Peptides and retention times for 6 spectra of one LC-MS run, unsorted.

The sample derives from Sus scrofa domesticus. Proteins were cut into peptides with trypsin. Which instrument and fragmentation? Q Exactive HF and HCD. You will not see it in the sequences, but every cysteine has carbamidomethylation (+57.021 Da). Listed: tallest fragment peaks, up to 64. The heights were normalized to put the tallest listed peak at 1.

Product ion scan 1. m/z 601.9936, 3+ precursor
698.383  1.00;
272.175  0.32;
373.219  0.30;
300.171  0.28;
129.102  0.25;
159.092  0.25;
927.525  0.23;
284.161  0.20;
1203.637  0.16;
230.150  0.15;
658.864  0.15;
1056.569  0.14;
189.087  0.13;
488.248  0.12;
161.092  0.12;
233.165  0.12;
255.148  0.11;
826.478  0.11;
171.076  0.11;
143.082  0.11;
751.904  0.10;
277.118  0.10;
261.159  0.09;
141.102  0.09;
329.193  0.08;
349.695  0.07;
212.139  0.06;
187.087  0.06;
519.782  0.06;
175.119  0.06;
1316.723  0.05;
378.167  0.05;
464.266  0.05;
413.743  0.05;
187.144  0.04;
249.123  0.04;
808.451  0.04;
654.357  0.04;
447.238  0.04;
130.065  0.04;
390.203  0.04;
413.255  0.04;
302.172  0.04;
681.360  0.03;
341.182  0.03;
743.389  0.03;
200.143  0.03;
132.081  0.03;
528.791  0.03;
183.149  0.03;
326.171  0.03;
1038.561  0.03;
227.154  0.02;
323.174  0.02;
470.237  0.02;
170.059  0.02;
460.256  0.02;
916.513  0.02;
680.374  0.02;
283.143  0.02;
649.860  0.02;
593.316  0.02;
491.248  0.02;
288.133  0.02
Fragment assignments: 175.12 y1 +R, 272.18 y2 +P, 373.22 y3 +T, 698.38 y6 +PLD, 349.70 y6^2, 826.48 y7 +K, 413.74 y7^2, 927.53 y8 +T, 464.27 y8^2, 1056.57 y9 +E, 528.79 y9^2, 751.90 y12^2 +WLF, 808.45 y13^2 +L, 189.09 b2 +ST, 302.17 b3 +L, 488.25 b4 +W, 1203.64 b10, 1316.72 b11 +L, 658.86 b11^2, 255.15 y2-NH3, 680.37 y6-H2O, 681.36 y6-NH3, 341.18 y6-NH3^2, 1038.56 y9-H2O, 519.78 y9-H2O^2, 743.39 y12-NH3^2, 171.08 b2-H2O, 284.16 b3-H2O, 470.24 b4-H2O, 593.32 b10-H2O^2, 649.86 b11-H2O^2, 161.09 a2, 460.26 a4, 212.14 internal TK-H2O, 230.15 internal TK, 233.17 internal LF-CO, 249.12 internal FE-CO, 261.16 internal LF, 277.12 internal FE, 300.17 internal LW, 326.17 internal PLD, 378.17 internal FET, 390.20 internal LFE, 413.26 internal LWL, 447.24 internal WLF, 491.25 internal LFET, 159.09 W immonium
Call: STLWLFETKPLDTPR
Confidence in the match: 99%
Competing matches: none in contention
Elution time: 41.4 minutes

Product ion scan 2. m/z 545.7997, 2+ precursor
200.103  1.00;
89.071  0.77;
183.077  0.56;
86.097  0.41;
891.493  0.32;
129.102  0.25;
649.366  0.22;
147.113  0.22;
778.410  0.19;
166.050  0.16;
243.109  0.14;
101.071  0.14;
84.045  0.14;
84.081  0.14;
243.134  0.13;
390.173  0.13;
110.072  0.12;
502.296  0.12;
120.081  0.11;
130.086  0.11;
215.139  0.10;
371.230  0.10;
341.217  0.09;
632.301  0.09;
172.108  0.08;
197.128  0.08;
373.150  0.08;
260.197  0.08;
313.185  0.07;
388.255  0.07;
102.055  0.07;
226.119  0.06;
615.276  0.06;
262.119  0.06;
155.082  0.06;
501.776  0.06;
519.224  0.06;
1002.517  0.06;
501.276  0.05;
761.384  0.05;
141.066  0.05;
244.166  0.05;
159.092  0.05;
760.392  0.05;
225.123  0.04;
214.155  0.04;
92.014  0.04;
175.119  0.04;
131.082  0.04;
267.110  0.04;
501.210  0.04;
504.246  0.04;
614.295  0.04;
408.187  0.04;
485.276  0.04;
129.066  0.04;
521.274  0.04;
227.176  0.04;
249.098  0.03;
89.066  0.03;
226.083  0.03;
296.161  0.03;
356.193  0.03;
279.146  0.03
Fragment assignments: 147.11 y1 +K, 260.20 y2 +I, 388.26 y3 +Q, 502.30 y4 +N, 649.37 y5 +F, 778.41 y6 +E, 891.49 y7 +L, 200.10 b2 +AQ, 313.19 b3 +L, 129.10 y1-H2O, 130.09 y1-NH3, 371.23 y3-NH3, 485.28 y4-NH3, 760.39 y6-H2O, 761.38 y6-NH3, 1002.52 y8-NH3, 501.28 y8-H2O^2, 183.08 b2-NH3, 296.16 b3-NH3, 172.11 a2, 215.14 internal LE-CO, 225.12 internal LE-H2O, 243.11 internal NQ, 243.13 internal LE, 262.12 internal FN, 356.19 internal NQI, 504.25 internal LEFN, 84.05 E-H2O immonium, 84.08 K-NH3 immonium, 86.10 L/I immonium, 101.07 Q immonium, 102.06 E immonium, 120.08 F immonium, 501.78 y8-H2O^2 M+1
Call: AQLEFNQIK
Confidence in the match: 99%
Competing matches: none in contention
Elution time: 34.7 minutes

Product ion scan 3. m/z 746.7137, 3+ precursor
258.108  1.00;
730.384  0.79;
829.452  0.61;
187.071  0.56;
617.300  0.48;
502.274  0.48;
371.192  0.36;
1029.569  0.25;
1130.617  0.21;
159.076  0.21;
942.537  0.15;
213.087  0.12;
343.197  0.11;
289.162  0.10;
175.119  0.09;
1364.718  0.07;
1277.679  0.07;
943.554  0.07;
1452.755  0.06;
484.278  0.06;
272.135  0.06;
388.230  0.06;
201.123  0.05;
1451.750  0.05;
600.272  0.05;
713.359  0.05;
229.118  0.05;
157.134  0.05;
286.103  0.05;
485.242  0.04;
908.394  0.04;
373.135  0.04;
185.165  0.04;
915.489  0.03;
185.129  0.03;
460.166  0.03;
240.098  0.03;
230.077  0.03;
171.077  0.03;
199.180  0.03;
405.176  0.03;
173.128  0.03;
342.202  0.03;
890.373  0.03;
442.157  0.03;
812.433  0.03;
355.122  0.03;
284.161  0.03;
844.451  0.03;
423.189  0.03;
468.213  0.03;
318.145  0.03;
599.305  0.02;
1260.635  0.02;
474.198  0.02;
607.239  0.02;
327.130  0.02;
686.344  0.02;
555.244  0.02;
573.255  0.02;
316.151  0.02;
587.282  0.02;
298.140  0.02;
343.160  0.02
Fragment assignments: 175.12 y1 +R, 289.16 y2 +N, 388.23 y3 +V, 502.27 y4 +N, 617.30 y5 +D, 730.38 y6 +L, 829.45 y7 +V, 942.54 y8 +L, 1029.57 y9 +S, 1130.62 y10 +T, 1277.68 y11 +F, 1364.72 y12 +S, 1451.75 y13 +S, 187.07 b2 +DA, 258.11 b3 +A, 371.19 b4 +I, 484.28 b5 +I, 599.31 b6 +D, 272.14 y2-NH3, 485.24 y4-NH3, 600.27 y5-NH3, 713.36 y6-NH3, 812.43 y7-NH3, 240.10 b3-H2O, 159.08 a2, 343.20 a4, 157.13 internal AI-CO, 173.13 internal SL-CO, 185.13 internal AI, 201.12 internal SL, 229.12 internal ID, 230.08 internal DN, 298.14 internal IDS-H2O, 316.15 internal IDS, 342.20 internal IID, 343.16 internal LDN, 423.19 internal TSSF, 1452.76 y13 M+1
Call: DAAIIDSTSSFTSLVLDNVNR
Confidence in the match: 99%
Competing matches: none in contention
Elution time: 49.8 minutes

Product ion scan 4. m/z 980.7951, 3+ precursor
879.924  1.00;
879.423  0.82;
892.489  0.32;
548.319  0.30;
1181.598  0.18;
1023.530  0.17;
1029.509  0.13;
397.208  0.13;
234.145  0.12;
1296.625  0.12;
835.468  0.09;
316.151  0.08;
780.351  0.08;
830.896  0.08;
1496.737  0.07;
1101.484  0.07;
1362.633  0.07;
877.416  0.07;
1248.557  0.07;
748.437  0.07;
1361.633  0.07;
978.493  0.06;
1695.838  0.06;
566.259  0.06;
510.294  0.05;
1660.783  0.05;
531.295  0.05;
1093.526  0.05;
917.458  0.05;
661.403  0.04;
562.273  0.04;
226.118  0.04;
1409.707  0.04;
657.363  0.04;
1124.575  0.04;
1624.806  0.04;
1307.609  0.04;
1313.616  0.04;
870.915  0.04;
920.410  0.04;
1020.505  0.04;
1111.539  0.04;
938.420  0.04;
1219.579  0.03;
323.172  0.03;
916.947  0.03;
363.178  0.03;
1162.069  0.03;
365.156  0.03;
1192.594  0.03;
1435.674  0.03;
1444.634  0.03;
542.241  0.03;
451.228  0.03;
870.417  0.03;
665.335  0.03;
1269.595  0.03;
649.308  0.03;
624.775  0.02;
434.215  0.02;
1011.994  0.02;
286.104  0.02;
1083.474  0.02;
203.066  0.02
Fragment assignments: 548.32 y4, 661.40 y5 +I, 748.44 y6 +S, 835.47 y7 +S, 892.49 y8 +G, 1023.53 y9 +M, 1124.58 y10 +T, 1181.60 y11 +G, 1296.63 y12 +D, 1409.71 y13 +L, 1496.74 y14 +S, 1624.81 y15 +Q, 1695.84 y16 +A, 916.95 y17^2 +H, 1029.51 y19^2 +PQ, 1269.60 y23^2, 316.15 b3 +SLD, 1444.63 b13, 531.30 y4-NH3, 1020.51 y19-H2O^2, 1361.63 y25-H2O^2, 363.18 internal PQH, 434.22 internal PQHA, 562.27 internal PQHAQ, 649.31 internal PQHAQS
Call: SLDSTDTYPQHAQSLDGTMGSSIPLYR
Confidence in the match: 99%
Competing matches: none in contention
Probable co-eluting peptide: TTPPQQDVDGTYFLYSK (2+), giving 234.15 y2, 397.21 b4, 510.29 y4, 657.36 y5, 978.49 y8, 1093.53 y9, 1192.59 y10, 1307.61 y11, 1435.67 y12, 1660.78 y14
Elution time: 39.0 minutes

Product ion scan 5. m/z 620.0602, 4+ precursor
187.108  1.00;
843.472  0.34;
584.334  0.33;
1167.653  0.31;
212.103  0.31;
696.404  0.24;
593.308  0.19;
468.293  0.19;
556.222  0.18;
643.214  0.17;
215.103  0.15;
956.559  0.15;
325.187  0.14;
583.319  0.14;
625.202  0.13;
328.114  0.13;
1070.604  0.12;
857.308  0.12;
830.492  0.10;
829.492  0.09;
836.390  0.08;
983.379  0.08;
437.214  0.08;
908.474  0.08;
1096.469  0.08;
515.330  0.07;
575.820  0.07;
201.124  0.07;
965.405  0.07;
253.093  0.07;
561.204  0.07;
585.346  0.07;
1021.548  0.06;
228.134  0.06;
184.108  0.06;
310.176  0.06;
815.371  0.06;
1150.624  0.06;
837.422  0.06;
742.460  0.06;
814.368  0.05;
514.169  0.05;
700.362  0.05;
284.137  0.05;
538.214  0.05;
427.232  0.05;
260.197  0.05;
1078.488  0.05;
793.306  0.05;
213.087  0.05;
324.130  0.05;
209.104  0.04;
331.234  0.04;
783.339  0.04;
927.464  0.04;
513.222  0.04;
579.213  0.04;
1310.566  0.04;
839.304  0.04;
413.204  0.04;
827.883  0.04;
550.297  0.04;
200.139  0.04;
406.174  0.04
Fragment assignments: 260.20 y2 +LK, 331.23 y3 +A, 468.29 y4 +H, 583.32 y5 +D, 696.40 y6 +L, 843.47 y7 +F, 956.56 y8 +L, 1070.60 y9 +N, 1167.65 y10 +P, 584.33 y10^2, 215.10 b2 +DV, 857.31 b7, 1310.57 b12, 1150.62 y10-NH3, 575.82 y10-NH3^2, 793.31 b7-CH4SO, 839.30 b7-H2O, 187.11 a2, 184.11 internal PN-CO, 200.14 internal NL-CO, 209.10 internal HA, 212.10 internal PN, 213.09 internal DP, 228.13 internal NL, 253.09 internal HD, 324.13 internal DHA, 325.19 internal LPN, 437.21 internal LDHA, 514.17 internal NM[+15.9949]HD, 700.36 internal PNLFLD
Call: DVENM[+15.9949]HDPVSGLPNLFLDHALK
Confidence in the match: 98%
Competing matches: none in contention
Elution time: 42.2 minutes

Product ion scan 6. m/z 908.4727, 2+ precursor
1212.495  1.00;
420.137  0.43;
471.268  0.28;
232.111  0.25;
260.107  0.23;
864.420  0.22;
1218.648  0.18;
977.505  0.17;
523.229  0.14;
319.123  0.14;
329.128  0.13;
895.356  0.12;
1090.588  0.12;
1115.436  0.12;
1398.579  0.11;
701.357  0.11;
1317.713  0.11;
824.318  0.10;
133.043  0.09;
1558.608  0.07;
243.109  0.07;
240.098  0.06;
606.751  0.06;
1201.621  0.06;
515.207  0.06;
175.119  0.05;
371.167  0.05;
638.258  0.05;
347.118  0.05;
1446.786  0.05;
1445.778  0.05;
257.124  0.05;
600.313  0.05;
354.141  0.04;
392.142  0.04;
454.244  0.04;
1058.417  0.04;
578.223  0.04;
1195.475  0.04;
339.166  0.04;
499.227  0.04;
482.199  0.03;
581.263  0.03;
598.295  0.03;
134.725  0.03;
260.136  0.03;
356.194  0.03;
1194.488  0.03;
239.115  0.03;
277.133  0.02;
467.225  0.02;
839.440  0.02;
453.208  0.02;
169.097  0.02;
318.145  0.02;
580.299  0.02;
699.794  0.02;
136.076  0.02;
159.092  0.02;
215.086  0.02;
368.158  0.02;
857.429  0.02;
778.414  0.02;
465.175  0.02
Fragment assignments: 175.12 y1 +R, 471.27 y5, 600.31 y6 +E, 701.36 y7 +T, 864.42 y8 +Y, 977.51 y9 +L, 1090.59 y10 +L, 1218.65 y11 +Q, 1317.71 y12 +V, 1445.78 y13 +Q, 243.11 b3 +GGQ, 371.17 b4 +Q, 499.23 b5 +Q, 598.30 b6 +V, 839.44 b8 +QL, 454.24 y5-NH3, 1201.62 y11-NH3, 778.41 y14-H2O^2, 354.14 b4-NH3, 482.20 b5-NH3, 581.26 b6-NH3, 356.19 internal QQV, 136.08 Y immonium, 1446.79 y13 M+1
Call: GGQQQVQLLYTEPGAAR
Confidence in the match: 99%
Competing matches: none in contention
Elution time: 36.6 minutes